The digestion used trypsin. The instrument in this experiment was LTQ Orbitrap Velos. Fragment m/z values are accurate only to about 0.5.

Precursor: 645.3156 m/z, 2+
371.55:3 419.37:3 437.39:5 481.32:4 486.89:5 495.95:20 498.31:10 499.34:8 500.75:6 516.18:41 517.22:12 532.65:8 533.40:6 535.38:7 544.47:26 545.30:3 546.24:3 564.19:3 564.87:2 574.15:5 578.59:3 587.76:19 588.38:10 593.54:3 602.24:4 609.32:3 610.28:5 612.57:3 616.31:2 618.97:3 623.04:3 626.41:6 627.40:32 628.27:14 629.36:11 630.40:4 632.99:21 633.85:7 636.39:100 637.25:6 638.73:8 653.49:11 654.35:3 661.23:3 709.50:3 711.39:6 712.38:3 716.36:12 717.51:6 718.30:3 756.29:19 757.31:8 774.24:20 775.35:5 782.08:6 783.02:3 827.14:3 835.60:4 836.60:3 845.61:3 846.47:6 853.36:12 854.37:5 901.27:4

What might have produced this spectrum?
DSPHHSIPGTNK (prob. 0.99)

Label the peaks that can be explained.
495.95 -> y9^2; 516.18 -> y5; 517.22 -> y5 13C; 544.47 -> y10^2; 574.15 -> b5; 587.76 -> y11^2; 636.39 -> prec-H2O^2; 661.23 -> b6; 716.36 -> y7; 717.51 -> y7 13C; 756.29 -> b7-H2O; 757.31 -> b7-H2O 13C; 774.24 -> b7; 775.35 -> b7 13C; 853.36 -> y8; 854.37 -> y8 13C

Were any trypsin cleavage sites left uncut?
Count: 0.